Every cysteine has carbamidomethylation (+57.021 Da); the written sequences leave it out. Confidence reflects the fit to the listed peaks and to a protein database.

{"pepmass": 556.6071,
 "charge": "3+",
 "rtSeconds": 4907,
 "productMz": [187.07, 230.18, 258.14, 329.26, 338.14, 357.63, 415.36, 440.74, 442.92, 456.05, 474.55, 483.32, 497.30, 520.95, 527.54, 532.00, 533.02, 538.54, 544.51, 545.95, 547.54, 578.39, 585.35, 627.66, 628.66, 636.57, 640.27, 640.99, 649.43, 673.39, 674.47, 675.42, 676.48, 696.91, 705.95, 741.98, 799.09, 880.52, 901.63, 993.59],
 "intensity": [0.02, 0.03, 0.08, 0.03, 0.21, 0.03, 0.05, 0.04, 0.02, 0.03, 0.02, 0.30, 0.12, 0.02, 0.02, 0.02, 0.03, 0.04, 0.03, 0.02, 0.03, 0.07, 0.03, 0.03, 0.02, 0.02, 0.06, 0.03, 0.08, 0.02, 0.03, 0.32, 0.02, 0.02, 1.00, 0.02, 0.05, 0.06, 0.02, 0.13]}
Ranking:
  AWLQEHDIPYTER[Label:13C(6)15N(4)]	secure
Modified residues: a heavy SILAC label on R13 | Precursor mass error: +0.9 ppm | Protein's organism: Staphylococcus aureus | Measured neutral mass: 1666.799 Da | Residues the ladder does not order: E5-D7, T11-R13
Fragment annotation: y11++ (705.95), y5 (675.42), y5++ (338.14), b8 (993.59), b8++ (497.30), y10++ (649.43), b2 (258.14), y4 (578.39), b7 (880.52), y12++ (799.09), y3 (415.36), b7++ (440.74), a2 (230.18), y9++ (585.35), b10++ (627.66), b9++ (545.95), y5 isotope (676.48)

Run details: Species of origin: Staphylococcus aureus subsp. aureus str. Newman. The digest was prepared with trypsin. Ion dissociation was performed by CID. Expect fragment mass errors of up to 0.5 m/z.